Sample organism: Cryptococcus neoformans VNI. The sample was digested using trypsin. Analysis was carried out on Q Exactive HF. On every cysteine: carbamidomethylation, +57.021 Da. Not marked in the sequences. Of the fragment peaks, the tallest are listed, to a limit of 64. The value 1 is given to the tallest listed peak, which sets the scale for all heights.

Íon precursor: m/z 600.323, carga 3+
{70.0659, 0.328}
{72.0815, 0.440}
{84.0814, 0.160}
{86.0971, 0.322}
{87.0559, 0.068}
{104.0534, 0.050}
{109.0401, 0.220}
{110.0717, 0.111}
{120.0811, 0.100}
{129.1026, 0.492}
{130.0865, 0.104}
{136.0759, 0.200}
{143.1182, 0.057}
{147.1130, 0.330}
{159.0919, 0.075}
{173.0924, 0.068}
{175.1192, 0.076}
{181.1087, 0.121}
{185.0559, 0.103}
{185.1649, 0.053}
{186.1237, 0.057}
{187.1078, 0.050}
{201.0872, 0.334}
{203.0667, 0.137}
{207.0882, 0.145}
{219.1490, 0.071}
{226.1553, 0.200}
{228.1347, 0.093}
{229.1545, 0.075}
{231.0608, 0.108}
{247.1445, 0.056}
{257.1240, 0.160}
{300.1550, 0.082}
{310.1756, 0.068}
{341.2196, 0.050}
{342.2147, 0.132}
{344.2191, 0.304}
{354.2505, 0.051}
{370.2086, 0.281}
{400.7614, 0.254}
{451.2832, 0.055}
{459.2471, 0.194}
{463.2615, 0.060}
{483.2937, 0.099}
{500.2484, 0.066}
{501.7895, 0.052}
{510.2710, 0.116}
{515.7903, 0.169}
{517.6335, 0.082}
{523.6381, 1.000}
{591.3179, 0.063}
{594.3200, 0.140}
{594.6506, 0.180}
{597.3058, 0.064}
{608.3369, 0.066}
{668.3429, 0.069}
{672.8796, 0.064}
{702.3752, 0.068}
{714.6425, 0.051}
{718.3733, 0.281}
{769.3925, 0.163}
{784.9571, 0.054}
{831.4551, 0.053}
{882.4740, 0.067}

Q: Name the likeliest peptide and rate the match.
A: DDPKKPVHLTAVMGYK
Confidence in the match: 99%

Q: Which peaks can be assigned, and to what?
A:
523.64: y14+++
129.10: y1-H2O+
72.08: imm(V)
147.11: y1+
70.07: imm(P)
86.10: imm(L/I)
136.08: imm(Y)
459.25: b8++
594.65: precursor-NH3+++
515.79: b9++
769.39: y7+
84.08: imm(K-NH3)
594.32: precursor-H2O+++
203.07: a2+
510.27: y9++
110.07: imm(H)
231.06: b2+
130.09: y1-NH3+
668.34: y6+
310.18: y2+
882.47: y8+
608.34: y11++
597.31: y5+
784.96: y14++
354.25: int. PKK
104.05: imm(M)